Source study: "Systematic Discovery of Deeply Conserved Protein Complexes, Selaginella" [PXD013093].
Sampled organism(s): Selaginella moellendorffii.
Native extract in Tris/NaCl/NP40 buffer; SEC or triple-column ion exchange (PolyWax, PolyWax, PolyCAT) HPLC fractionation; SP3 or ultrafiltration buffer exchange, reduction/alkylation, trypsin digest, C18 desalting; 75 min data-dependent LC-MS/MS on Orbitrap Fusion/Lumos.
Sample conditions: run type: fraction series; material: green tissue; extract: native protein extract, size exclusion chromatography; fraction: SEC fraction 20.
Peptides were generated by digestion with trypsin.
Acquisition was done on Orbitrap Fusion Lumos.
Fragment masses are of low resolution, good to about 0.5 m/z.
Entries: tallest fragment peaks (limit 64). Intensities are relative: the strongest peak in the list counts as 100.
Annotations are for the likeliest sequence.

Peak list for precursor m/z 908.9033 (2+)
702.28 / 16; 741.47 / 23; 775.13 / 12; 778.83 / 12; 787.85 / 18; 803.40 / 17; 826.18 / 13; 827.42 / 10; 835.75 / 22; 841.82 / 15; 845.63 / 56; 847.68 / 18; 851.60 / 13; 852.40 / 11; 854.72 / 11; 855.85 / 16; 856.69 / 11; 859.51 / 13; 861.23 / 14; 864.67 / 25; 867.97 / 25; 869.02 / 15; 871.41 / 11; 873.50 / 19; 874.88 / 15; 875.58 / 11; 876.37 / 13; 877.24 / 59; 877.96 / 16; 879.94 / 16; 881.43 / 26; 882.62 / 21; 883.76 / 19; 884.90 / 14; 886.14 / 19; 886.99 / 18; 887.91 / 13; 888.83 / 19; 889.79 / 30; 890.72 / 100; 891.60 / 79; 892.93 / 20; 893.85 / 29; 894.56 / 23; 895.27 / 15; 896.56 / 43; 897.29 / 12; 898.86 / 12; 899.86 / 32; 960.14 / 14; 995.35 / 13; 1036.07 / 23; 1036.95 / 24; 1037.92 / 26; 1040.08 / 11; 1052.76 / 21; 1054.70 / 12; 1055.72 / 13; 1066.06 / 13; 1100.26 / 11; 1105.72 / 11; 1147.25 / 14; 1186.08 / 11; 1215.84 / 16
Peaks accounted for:
995.35	b8
876.37	b7-18
899.86	precursor-18^2
Candidate: FPLEDYETAM[Oxidation]EQAEK
Estimated confidence: strong
PTMs: oxidation on M10 | Molecular formula: C79H117N17O30S | Calculated monoisotopic mass: 1815.7873 Da | Share of listed intensity explained: 4% | Backbone bonds with an ion: 1 of 14 | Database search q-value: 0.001 | Observed mass: 1815.792 Da | Order taken from the database: F1-T8, A9-K15